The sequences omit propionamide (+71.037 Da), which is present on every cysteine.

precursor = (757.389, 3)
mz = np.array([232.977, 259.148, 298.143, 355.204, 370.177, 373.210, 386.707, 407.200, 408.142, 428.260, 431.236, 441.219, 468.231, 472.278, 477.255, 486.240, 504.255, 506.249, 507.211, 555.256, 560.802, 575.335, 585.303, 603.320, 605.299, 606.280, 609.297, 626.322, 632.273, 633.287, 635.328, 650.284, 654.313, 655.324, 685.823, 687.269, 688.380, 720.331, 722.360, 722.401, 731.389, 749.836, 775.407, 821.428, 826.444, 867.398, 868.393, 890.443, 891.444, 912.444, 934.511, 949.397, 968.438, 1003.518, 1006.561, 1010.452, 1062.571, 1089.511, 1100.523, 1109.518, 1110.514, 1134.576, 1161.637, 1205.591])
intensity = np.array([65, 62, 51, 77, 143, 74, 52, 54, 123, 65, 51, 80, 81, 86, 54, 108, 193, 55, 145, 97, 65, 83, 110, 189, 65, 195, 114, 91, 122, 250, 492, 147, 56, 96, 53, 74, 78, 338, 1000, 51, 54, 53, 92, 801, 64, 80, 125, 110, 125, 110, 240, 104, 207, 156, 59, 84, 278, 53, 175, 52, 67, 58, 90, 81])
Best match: SATLMVYEDVVQIVSGFQGAR, 99%
Molecular formula: C100H160N26O32S
Backbone bonds with an ion: 12 of 20
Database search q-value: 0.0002
Source protein: Protein FAM171A1 (FAM171A1, Q5VUB5)
Residues: 122-142
Order taken from the database: S1-L4, Y7-E8, G16-F17, Q18-R21
Ions assigned: b4-H2O at 355.204 | b4 at 373.210 | YED internal at 408.142 | y4 at 431.236 | b5-H2O at 486.240 | b5 at 504.255 | VYED internal at 507.211 | b6-H2O at 585.303 | b6 at 603.320 | y6 at 635.328 | y13++ at 688.380 | y7 at 722.360 | y8 at 821.428 | y9 at 934.511 | b9 at 1010.452 | y10 at 1062.571 | b10 at 1109.518 | b10 M+1 at 1110.514 | y11 at 1161.637

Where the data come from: The sample material stems from Homo sapiens. Sample conditions: material: cerebral cortex; clinical group: Alzheimer disease; extract: sarkosyl-insoluble fraction. For digestion, trypsin was used. Instrument for these spectra: timsTOF Pro.